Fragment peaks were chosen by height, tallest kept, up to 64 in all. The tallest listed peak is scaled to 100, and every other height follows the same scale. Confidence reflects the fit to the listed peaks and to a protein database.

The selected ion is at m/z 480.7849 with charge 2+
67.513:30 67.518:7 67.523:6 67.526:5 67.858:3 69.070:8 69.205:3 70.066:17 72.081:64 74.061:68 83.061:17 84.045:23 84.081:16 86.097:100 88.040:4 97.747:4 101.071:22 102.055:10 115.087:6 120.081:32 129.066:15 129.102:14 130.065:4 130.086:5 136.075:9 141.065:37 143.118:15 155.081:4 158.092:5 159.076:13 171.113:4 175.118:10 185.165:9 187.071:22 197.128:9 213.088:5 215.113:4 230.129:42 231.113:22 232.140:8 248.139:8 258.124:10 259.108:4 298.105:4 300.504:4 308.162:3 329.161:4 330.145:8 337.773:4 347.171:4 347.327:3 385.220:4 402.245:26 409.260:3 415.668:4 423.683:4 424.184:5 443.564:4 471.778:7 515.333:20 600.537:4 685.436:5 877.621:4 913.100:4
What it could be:
1) QFAVLGLGR [0.99]
Modified residues: none
Formula: C44H73N13O11
Calculated monoisotopic mass: 959.5553 Da
Precursor error: -0.0 ppm
Cleavages seen: 6 of 8
Protein: TrkA-N domain protein (BG04_820, A0A0B6AAR7)
Species: Priestia megaterium
Measured neutral mass: 959.555 Da
Order not shown by the fragments: Q1-F2, G6-L7
Fragment ions:
67.513 30 ?
67.518 7 ?
67.523 6 ?
67.526 5 ?
67.858 3 ?
69.070 8 ?
69.205 3 ?
70.066 17 ?
72.081 64 V immonium
74.061 68 ?
83.061 17 ?
84.045 23 Q-NH3 immonium
84.081 16 ?
86.097 100 L/I immonium
88.040 4 ?
97.747 4 ?
101.071 22 a1
102.055 10 ?
115.087 6 ?
120.081 32 F immonium
129.066 15 ?
129.102 14 ?
130.065 4 ?
130.086 5 ?
136.075 9 ?
141.065 37 ?
143.118 15 AV-CO internal
155.081 4 ?
158.092 5 y1-NH3
159.076 13 ?
171.113 4 AV internal
175.118 10 y1
185.165 9 ?
187.071 22 ?
197.128 9 ?
213.088 5 ?
215.113 4 y2-NH3
230.129 42 ?
231.113 22 ?
232.140 8 y2
248.139 8 a2
258.124 10 b2-H2O
259.108 4 b2-NH3
298.105 4 ?
300.504 4 ?
308.162 3 ?
329.161 4 b3-H2O
330.145 8 b3-NH3
337.773 4 ?
347.171 4 b3
347.327 3 ?
385.220 4 y4-NH3
402.245 26 y4
409.260 3 ?
415.668 4 ?
423.683 4 ?
424.184 5 ?
443.564 4 ?
471.778 7 parent-H2O++
515.333 20 y5
600.537 4 ?
685.436 5 y7
877.621 4 ?
913.100 4 ?

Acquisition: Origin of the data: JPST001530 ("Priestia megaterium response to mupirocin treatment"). Derived from Priestia megaterium NBRC 15308 = ATCC 14581. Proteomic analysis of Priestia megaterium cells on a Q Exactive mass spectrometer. The sample: strain: NBRC 15308 (ATCC 14581). Proteins were digested with trypsin. Instrument: Q Exactive.